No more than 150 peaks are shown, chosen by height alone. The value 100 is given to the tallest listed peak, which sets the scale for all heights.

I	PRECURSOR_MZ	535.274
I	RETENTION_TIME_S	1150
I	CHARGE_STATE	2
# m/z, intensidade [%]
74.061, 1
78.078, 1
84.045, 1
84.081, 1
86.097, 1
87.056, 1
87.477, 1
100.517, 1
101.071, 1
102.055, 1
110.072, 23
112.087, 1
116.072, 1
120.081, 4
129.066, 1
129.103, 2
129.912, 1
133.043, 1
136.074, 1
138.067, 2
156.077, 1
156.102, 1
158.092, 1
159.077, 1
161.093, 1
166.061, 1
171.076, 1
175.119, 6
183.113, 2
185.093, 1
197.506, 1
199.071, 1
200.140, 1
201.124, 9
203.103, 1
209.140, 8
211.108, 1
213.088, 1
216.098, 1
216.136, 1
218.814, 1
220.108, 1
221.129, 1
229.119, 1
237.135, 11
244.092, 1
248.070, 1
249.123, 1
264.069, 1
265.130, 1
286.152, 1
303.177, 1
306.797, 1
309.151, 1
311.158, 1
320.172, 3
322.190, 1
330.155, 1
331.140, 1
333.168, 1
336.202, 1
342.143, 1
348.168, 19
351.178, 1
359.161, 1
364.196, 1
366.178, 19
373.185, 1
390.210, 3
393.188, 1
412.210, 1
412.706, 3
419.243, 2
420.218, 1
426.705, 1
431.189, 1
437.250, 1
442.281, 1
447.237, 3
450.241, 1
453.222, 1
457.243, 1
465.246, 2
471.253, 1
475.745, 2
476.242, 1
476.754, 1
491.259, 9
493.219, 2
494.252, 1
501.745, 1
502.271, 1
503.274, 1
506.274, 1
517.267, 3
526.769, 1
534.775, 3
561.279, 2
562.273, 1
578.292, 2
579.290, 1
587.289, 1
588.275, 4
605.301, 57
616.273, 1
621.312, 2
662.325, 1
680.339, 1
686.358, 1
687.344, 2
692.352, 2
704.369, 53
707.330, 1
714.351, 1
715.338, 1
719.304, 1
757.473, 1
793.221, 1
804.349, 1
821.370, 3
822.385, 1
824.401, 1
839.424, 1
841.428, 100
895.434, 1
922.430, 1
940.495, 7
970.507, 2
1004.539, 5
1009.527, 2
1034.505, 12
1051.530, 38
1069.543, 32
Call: EVHVNTSQR, probability 0.99
Modifications: none | Chemical formula: C43H72N16O16 | Monoisotopic mass: 1068.5312 Da | Share of listed intensity explained: 76% | Protein: Granulocyte-macrophage colony-stimulating factor receptor subunit alpha (CSF2RA, P15509) | Taxon: Homo sapiens | Precursor neutral mass: 1068.533 Da | Residues whose order the peaks leave open: none
Ions assigned:
175.119  y1
303.177  y2
390.210  y3
491.259  y4
605.301  y5
704.369  y6
841.428  y7
940.495  y8
229.119  b2
366.178  b3
465.246  b4
680.339  b6
895.434  b8
158.092  y1-NH3
286.152  y2-NH3
373.185  y3-NH3
587.289  y5-H2O
588.275  y5-NH3
686.358  y6-H2O
687.344  y6-NH3
824.401  y7-NH3
412.210  y7-H2O^2
412.706  y7-NH3^2
211.108  b2-H2O
348.168  b3-H2O
447.237  b4-H2O
561.279  b5-H2O
662.325  b6-H2O
102.055  a1
201.124  a2
437.250  a4
1069.543  precursor
209.140  int. VH-CO
216.098  int. NT
237.135  int. VH
336.202  int. VHV
351.178  int. HVN
431.189  int. NTSQ
74.061  immonium T
84.045  immonium E-H2O
87.056  immonium N
101.071  immonium Q
110.072  immonium H
112.087  immonium R-NH3

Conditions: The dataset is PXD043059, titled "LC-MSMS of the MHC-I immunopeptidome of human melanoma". The sample is from Homo sapiens. Conditions of this sample: extract: MHC class I immunoprecipitated peptides. Keep in mind that nobody digested this sample with a protease before measuring it. Note that the instrument was orbitrap.